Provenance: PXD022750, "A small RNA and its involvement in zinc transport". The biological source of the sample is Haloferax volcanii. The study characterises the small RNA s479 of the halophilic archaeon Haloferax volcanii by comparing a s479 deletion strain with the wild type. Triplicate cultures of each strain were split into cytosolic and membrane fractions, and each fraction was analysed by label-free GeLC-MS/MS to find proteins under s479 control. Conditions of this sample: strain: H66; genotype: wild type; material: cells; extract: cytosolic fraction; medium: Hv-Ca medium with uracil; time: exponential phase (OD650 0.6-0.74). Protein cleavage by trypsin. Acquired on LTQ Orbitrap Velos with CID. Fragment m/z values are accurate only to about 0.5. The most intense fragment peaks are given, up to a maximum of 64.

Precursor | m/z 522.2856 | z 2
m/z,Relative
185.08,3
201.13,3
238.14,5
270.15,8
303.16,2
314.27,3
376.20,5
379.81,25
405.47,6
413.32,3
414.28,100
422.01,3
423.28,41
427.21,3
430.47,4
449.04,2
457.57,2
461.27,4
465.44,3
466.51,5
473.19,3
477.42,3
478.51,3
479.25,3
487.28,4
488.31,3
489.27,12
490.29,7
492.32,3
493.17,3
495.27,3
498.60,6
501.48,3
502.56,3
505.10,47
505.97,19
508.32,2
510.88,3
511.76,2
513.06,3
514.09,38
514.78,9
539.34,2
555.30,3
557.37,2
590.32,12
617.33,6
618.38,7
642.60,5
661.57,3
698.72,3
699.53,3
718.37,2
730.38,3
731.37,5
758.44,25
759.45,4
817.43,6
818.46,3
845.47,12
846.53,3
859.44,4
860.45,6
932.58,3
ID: LAELQWQR, probability 90%
Molecular formula: C47H74N14O13; Theoretical neutral mass: 1042.5560 Da; Share of listed intensity explained: 14%; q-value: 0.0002; Order not fixed by the main ion series: L1-A2, Q7-R8
Ions assigned: y2 at 303.16, y3 at 489.27, y4 at 617.33, y5 at 730.38, y6 at 859.44, b2 at 185.08, b3 at 314.27, b4 at 427.21, b5 at 555.30, precursor-NH3(2+) at 514.09